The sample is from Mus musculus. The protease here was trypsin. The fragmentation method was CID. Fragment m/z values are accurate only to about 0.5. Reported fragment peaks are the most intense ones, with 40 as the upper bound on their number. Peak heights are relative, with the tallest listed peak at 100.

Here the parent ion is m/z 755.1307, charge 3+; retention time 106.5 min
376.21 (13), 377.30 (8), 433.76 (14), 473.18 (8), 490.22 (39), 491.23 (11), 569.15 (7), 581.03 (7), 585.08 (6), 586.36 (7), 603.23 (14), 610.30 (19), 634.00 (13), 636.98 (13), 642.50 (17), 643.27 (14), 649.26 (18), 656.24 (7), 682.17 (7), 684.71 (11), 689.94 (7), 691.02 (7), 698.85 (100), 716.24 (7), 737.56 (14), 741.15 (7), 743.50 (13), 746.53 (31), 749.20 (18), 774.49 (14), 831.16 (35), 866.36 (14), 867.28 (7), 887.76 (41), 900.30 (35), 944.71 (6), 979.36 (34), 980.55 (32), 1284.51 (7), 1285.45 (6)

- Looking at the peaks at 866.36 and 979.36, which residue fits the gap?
  Gap of 113.00 observed, consistent with residue mass 113.08 for leucine or isoleucine (L/I).

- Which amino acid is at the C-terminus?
  K, that is, lysine.

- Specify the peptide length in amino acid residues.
  16 residues long.

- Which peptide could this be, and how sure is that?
  (+229.16)-QLNPALIPTLQELLNK(+229.16) (confidence 99%)

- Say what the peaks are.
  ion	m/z
y1	376.21
b6^2	433.76
y2-NH3	473.18
y2	490.22
y2+i	491.23
y3	603.23
b10-H2O^2	636.98
y9^2	642.50
b4	682.17
y4	716.24
parent-H2O^3	749.20
b12^2	774.49
b13^2	831.16
b6	866.36
b6+i	867.28
b14^2	887.76
b7	979.36
y9	1284.51
y9+i	1285.45

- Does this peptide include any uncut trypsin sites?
  It has none.

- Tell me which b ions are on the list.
  b4, b6, b7, b12, b13 and b14.

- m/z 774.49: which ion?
  m/z 774.49 represents b12^2, namely the first 12 residues (QLNPALIPTLQE), charge 2+.

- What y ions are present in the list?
  y1, y2, y3, y4 and y9.